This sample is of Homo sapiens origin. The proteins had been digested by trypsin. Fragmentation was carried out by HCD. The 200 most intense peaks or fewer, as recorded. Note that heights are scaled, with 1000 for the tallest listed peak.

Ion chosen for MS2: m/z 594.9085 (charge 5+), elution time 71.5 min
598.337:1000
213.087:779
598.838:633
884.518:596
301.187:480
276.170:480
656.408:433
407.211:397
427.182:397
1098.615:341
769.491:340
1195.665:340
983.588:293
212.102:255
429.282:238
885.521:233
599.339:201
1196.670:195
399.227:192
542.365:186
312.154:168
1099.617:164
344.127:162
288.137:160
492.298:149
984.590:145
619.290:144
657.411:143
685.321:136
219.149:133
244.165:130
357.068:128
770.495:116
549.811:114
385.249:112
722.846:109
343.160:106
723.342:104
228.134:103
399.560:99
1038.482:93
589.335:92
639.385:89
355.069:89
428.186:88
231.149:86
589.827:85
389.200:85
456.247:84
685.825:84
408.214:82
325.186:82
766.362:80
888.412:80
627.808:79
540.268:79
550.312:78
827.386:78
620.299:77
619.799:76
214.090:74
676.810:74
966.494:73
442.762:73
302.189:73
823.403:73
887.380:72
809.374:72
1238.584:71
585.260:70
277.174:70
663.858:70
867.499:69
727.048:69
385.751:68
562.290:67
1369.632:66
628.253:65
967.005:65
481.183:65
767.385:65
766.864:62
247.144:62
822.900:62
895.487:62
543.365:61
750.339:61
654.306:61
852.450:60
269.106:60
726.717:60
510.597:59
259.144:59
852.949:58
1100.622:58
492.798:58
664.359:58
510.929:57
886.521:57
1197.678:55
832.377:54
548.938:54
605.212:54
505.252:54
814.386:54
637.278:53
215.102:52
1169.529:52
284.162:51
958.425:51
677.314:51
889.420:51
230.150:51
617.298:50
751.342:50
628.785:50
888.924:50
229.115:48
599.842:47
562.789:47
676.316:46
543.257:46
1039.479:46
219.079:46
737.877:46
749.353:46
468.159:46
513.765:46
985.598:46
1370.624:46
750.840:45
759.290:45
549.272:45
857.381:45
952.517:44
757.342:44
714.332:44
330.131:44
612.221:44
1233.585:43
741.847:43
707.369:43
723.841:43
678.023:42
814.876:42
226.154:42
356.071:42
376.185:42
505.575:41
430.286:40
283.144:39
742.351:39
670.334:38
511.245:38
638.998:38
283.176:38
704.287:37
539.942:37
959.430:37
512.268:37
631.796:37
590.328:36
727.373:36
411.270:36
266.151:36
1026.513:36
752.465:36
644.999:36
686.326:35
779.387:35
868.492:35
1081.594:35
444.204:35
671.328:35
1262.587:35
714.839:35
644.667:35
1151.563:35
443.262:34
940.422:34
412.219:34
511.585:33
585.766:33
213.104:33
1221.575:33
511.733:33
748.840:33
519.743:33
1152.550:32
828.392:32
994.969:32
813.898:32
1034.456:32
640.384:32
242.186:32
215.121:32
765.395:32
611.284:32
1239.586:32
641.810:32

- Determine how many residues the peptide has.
  A total of 26 residues.

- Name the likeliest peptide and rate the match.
  1. FKMPDMHFKAPNISMPDVDLNLKGPK (prob. 0.99)

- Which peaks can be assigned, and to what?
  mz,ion
244.165,y(2)+
301.187,y(3)+
429.282,y(4)+
542.365,y(5)+
656.408,y(6)+
769.491,y(7)+
385.249,y(7)++
884.518,y(8)+
442.762,y(8)++
983.588,y(9)+
492.298,y(9)++
1098.615,y(10)+
549.811,y(10)++
1195.665,y(11)+
598.337,y(11)++
399.227,y(11)+++
663.858,y(12)++
707.369,y(13)++
276.170,b(2)+
407.211,b(3)+
619.290,b(5)+
1034.456,b(8)+
1233.585,b(10)+
617.298,b(10)++
722.846,b(12)++
779.387,b(13)++
822.900,b(14)++
548.938,b(14)+++
226.154,y(2)-H2O+
283.176,y(3)-H2O+
284.162,y(3)-NH3+
411.270,y(4)-H2O+
639.385,y(6)-NH3+
752.465,y(7)-NH3+
867.499,y(8)-NH3+
1081.594,y(10)-NH3+
589.335,y(11)-H2O++
589.827,y(11)-NH3++
259.144,b(2)-NH3+
389.200,b(3)-H2O+
714.332,b(12)-NH3++
813.898,b(14)-H2O++
814.386,b(14)-NH3++
212.102,PN internal
213.087,PD internal
215.102,DV internal
219.079,SM internal
228.134,NI internal
242.186,LK internal
269.106,MH internal
312.154,PDV internal
325.186,PNI internal
330.131,DVD internal
343.160,DLN internal
344.127,MPD internal
412.219,PNIS internal
427.182,PDVD internal
456.247,DLNL internal
481.183,PDMH internal
540.268,PDVDL internal
543.257,PNISM internal
628.253,PDMHF internal
654.306,PDVDLN internal
213.104,PN internal iso1
214.090,PD internal iso1
277.174,b(2)+ iso1
302.189,y(3)+ iso1
385.751,y(7)++ iso1
399.560,y(11)+++ iso1
408.214,b(3)+ iso1
428.186,PDVD internal iso1
430.286,y(4)+ iso1
443.262,y(8)++ iso1
492.798,y(9)++ iso1
543.365,y(5)+ iso1
549.272,b(14)+++ iso1
550.312,y(10)++ iso1
590.328,y(11)-NH3++ iso1
598.838,y(11)++ iso1
599.339,y(11)++ iso2
599.842,y(11)++ iso3
640.384,y(6)-NH3+ iso1
657.411,y(6)+ iso1
664.359,y(12)++ iso1
714.839,b(12)-NH3++ iso1
723.342,b(12)++ iso1
723.841,b(12)++ iso2
770.495,y(7)+ iso1
823.403,b(14)++ iso1
885.521,y(8)+ iso1
886.521,y(8)+ iso2
984.590,y(9)+ iso1
985.598,y(9)+ iso2
1099.617,y(10)+ iso1
1100.622,y(10)+ iso2
1196.670,y(11)+ iso1
1197.678,y(11)+ iso2

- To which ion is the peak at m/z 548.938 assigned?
  m/z 548.938 = b(14)+++; the first 14 residues (FKMPDMHFKAPNIS), charge 3+.

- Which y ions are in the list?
  y2, y3, y4, y5, y6, y7, y8, y9, y10, y11, y12 and y13.

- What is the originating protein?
  Neuroblast differentiation-associated protein AHNAK (AHNAK, Q09666), residues 2441 to 2466.